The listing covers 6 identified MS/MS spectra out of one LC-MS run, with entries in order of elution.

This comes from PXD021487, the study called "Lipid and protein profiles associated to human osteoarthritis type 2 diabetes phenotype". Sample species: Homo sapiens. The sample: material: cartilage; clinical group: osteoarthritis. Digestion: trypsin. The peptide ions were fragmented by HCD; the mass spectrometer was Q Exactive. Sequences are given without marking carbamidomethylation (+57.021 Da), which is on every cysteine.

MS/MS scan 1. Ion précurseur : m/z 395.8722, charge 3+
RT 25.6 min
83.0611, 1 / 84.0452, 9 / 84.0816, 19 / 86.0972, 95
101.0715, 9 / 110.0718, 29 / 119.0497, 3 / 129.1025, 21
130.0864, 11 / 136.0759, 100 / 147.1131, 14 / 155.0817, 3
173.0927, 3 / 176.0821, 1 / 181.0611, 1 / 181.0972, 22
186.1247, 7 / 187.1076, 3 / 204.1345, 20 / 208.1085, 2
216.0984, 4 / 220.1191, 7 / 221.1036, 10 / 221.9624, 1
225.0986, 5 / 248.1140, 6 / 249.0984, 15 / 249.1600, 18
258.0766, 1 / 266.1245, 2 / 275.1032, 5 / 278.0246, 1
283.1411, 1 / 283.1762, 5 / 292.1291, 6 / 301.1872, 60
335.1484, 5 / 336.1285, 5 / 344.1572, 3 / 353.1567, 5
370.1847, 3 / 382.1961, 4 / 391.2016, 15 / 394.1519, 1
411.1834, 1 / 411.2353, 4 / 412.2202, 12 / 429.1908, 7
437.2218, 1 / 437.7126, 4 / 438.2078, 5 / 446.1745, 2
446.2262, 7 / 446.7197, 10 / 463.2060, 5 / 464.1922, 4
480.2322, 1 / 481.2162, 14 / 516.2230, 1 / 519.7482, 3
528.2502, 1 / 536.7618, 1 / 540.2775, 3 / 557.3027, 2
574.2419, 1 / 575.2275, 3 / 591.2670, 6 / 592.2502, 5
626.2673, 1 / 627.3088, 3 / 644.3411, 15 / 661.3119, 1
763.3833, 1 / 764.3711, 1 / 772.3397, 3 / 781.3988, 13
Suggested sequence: LYQHSQQPGK
How sure: 0.99
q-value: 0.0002
Taxon: Homo sapiens
Peak annotations:
| m/z | ion |
|---|---|
| 84.0452 | Imm-Q-NH3 |
| 84.0816 | Imm-K-NH3 |
| 86.0972 | Imm-L/I |
| 101.0715 | Imm-Q |
| 110.0718 | Imm-H |
| 129.1025 | y1-H2O |
| 130.0864 | y1-NH3 |
| 136.0759 | Imm-Y |
| 147.1131 | y1 |
| 155.0817 | internal PG |
| 186.1247 | y2-H2O |
| 187.1076 | y2-NH3 |
| 204.1345 | y2 |
| 216.0984 | internal SQ |
| 225.0986 | internal HS |
| 249.1600 | a2 |
| 266.1245 | internal QH |
| 283.1411 | internal QPG |
| 283.1762 | y3-H2O |
| 292.1291 | internal YQ |
| 301.1872 | y3 |
| 335.1484 | internal QHS-H2O |
| 344.1572 | internal SQQ |
| 353.1567 | internal QHS |
| 370.1847 | b6-H2O++ |
| 382.1961 | y7-H2O++ |
| 391.2016 | y7++ |
| 411.2353 | y4-H2O |
| 412.2202 | y4-NH3 |
| 429.1908 | internal YQH |
| 446.2262 | y8-H2O++ |
| 446.7197 | y8-NH3++ |
| 481.2162 | internal QHSQ |
| 516.2230 | internal YQHS |
| 528.2502 | y9-NH3++ |
| 536.7618 | y9++ |
| 540.2775 | y5-NH3 |
| 557.3027 | y5 |
| 627.3088 | y6-NH3 |
| 644.3411 | y6 |
| 763.3833 | y7-H2O |
| 764.3711 | y7-NH3 |
| 781.3988 | y7 |

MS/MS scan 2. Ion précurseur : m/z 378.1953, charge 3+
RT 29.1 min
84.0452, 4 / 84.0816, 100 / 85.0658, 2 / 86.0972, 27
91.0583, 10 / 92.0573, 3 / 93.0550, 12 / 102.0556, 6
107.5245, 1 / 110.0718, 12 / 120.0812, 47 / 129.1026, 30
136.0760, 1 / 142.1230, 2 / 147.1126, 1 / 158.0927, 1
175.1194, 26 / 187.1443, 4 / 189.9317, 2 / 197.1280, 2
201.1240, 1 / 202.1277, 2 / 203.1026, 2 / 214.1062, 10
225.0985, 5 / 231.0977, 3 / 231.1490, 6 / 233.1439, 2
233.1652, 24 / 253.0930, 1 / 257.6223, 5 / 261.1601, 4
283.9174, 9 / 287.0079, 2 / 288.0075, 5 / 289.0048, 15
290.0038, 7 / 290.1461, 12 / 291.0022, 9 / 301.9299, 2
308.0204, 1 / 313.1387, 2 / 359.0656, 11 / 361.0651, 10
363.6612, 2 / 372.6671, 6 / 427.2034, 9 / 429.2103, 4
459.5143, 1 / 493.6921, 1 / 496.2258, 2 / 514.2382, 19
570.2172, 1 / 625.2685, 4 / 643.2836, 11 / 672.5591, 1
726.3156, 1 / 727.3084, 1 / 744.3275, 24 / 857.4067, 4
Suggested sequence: KFLTESHDR
How sure: 0.99
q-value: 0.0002
Taxon: Homo sapiens
Peak annotations:
| m/z | ion |
|---|---|
| 84.0452 | Imm-E-H2O |
| 84.0816 | Imm-K-NH3 |
| 86.0972 | Imm-L/I |
| 102.0556 | Imm-E |
| 110.0718 | Imm-H |
| 120.0812 | Imm-F |
| 158.0927 | y1-NH3 |
| 175.1194 | y1 |
| 203.1026 | internal TE-CO |
| 214.1062 | y3++ |
| 225.0985 | internal SH |
| 231.0977 | internal TE |
| 233.1652 | internal FL-CO |
| 253.0930 | internal HD |
| 257.6223 | y4++ |
| 261.1601 | internal FL |
| 290.1461 | y2 |
| 313.1387 | y5-H2O++ |
| 363.6612 | y6-H2O++ |
| 372.6671 | y6++ |
| 427.2034 | y3 |
| 429.2103 | y7++ |
| 496.2258 | y4-H2O |
| 514.2382 | y4 |
| 625.2685 | y5-H2O |
| 643.2836 | y5 |
| 726.3156 | y6-H2O |
| 727.3084 | y6-NH3 |
| 744.3275 | y6 |
| 857.4067 | y7 |

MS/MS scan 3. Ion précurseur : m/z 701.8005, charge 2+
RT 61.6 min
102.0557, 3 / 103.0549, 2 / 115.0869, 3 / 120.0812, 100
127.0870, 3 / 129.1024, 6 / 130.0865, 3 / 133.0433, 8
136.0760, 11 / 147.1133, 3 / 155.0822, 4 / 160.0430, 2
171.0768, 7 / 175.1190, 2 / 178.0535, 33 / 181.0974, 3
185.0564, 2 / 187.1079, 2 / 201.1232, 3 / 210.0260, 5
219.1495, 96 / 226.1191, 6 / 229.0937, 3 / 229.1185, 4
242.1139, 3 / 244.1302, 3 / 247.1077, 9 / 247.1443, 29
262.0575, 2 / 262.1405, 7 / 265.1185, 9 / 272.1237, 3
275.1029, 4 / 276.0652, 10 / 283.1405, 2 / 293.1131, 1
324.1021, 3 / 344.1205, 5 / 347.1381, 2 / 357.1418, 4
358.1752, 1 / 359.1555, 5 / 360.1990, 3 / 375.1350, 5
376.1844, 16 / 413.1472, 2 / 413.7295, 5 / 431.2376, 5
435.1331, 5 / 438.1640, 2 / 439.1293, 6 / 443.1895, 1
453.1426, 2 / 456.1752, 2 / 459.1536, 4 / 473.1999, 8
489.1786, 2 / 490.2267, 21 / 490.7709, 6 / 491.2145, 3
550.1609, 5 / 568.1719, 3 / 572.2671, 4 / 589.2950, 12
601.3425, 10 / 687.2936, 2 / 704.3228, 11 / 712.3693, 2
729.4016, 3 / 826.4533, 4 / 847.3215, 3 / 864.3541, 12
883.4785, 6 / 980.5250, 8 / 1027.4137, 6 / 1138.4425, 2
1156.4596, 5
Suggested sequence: FVEYCDVNNDK
How sure: 0.99
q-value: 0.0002
Taxon: Homo sapiens
Peak annotations:
| m/z | ion |
|---|---|
| 102.0557 | Imm-E |
| 120.0812 | Imm-F |
| 129.1024 | y1-H2O |
| 130.0865 | y1-NH3 |
| 133.0433 | Imm-C(cam) |
| 136.0760 | Imm-Y |
| 147.1133 | y1 |
| 201.1232 | internal VE-CO |
| 219.1495 | a2 |
| 229.0937 | internal NN |
| 229.1185 | internal VE |
| 244.1302 | y2-H2O |
| 247.1443 | b2 |
| 262.1405 | y2 |
| 265.1185 | internal EY-CO |
| 275.1029 | internal EY-H2O |
| 276.0652 | internal CD |
| 293.1131 | internal EY |
| 324.1021 | internal YC |
| 344.1205 | internal NND |
| 358.1752 | b3-H2O |
| 359.1555 | y3-NH3 |
| 375.1350 | internal CDV |
| 376.1844 | b3 |
| 435.1331 | internal EYC-H2O |
| 439.1293 | internal YCD |
| 443.1895 | internal DVNN |
| 453.1426 | internal EYC |
| 473.1999 | y4-NH3 |
| 489.1786 | internal CDVN |
| 490.2267 | y4 |
| 568.1719 | internal EYCD |
| 572.2671 | y5-NH3 |
| 589.2950 | y5 |
| 687.2936 | y6-NH3 |
| 704.3228 | y6 |
| 847.3215 | y7-NH3 |
| 864.3541 | y7 |
| 1027.4137 | b8 |
| 1138.4425 | y9-H2O |
| 1156.4596 | y9 |

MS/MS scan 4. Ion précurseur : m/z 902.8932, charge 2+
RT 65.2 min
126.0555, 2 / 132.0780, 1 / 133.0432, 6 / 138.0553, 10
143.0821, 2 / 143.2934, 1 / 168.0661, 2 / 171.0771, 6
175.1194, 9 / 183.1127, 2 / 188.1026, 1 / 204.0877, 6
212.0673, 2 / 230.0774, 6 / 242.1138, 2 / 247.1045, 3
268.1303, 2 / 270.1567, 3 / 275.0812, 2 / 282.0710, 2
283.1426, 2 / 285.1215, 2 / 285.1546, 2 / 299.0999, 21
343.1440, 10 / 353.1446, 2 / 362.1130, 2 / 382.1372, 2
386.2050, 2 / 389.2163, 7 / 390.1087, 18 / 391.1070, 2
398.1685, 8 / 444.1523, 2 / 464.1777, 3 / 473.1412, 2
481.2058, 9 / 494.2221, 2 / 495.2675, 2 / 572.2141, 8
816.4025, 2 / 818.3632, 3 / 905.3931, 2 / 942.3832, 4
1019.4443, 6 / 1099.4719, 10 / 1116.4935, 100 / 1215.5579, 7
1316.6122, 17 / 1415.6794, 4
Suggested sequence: DNCVTVPNSGQEDVDR
How sure: 0.99
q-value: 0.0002
Taxon: Homo sapiens
Peak annotations:
| m/z | ion |
|---|---|
| 133.0432 | Imm-C(cam) |
| 175.1194 | y1 |
| 212.0673 | b2-H2O |
| 230.0774 | b2 |
| 275.0812 | internal NC |
| 362.1130 | a3 |
| 389.2163 | y3 |
| 390.1087 | b3 |
| 572.2141 | b5-H2O |
| 818.3632 | y7 |
| 905.3931 | y8 |
| 1019.4443 | y9 |
| 1099.4719 | y10-NH3 |
| 1116.4935 | y10 |
| 1215.5579 | y11 |
| 1316.6122 | y12 |
| 1415.6794 | y13 |

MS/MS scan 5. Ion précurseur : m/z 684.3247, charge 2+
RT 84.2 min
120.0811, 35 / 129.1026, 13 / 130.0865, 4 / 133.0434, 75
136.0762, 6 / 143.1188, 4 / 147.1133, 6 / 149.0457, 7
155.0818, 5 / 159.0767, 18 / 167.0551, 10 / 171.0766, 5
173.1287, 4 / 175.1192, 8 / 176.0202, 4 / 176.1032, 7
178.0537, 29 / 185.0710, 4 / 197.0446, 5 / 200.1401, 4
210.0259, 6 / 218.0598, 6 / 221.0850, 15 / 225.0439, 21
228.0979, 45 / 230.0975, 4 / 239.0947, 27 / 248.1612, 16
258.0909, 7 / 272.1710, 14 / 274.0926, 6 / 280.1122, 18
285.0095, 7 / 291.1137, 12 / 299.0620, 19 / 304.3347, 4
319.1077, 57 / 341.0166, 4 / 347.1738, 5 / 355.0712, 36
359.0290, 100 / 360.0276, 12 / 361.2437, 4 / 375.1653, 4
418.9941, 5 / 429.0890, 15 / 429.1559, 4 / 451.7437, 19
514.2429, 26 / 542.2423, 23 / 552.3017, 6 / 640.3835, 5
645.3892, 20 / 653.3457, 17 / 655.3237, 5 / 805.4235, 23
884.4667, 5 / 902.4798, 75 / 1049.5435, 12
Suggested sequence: TGCFPCGGGLLTK
How sure: 0.99
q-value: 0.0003
Taxon: Homo sapiens
Peak annotations:
| m/z | ion |
|---|---|
| 120.0811 | Imm-F |
| 129.1026 | y1-H2O |
| 130.0865 | y1-NH3 |
| 133.0434 | Imm-C(cam) |
| 147.1133 | y1 |
| 159.0767 | b2 |
| 248.1612 | y2 |
| 291.1137 | a3 |
| 319.1077 | b3 |
| 361.2437 | y3 |
| 429.1559 | internal PCGGG |
| 451.7437 | y9++ |
| 542.2423 | internal PCGGGL |
| 645.3892 | y7 |
| 805.4235 | y8 |
| 884.4667 | y9-H2O |
| 902.4798 | y9 |
| 1049.5435 | y10 |

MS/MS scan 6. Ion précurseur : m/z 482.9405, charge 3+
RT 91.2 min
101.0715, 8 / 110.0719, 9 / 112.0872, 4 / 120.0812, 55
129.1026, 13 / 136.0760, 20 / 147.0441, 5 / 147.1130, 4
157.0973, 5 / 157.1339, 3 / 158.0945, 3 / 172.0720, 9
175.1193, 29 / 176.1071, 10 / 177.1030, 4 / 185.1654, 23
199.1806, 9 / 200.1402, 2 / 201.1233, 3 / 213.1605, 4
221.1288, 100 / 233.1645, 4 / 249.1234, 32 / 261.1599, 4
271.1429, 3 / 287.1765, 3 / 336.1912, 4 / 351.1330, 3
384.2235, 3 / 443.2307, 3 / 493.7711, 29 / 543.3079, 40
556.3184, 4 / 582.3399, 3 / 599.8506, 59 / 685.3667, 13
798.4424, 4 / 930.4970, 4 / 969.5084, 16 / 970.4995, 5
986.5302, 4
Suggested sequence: TFLVGNLEIRER
How sure: 0.90
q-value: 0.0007
Taxon: Homo sapiens
Peak annotations:
| m/z | ion |
|---|---|
| 112.0872 | Imm-R-NH3 |
| 120.0812 | Imm-F |
| 129.1026 | internal VG-CO |
| 157.0973 | internal VG |
| 158.0945 | y1-NH3 |
| 172.0720 | internal GN |
| 175.1193 | y1 |
| 185.1654 | internal LV-CO |
| 213.1605 | internal LV |
| 221.1288 | a2 |
| 233.1645 | internal FL-CO |
| 249.1234 | b2 |
| 261.1599 | internal FL |
| 287.1765 | y4++ |
| 384.2235 | internal LVGN |
| 443.2307 | y3-NH3 |
| 493.7711 | y8++ |
| 543.3079 | y9++ |
| 556.3184 | y4-NH3 |
| 599.8506 | y10++ |
| 685.3667 | y5-NH3 |
| 798.4424 | y6-NH3 |
| 969.5084 | y8-NH3 |
| 986.5302 | y8 |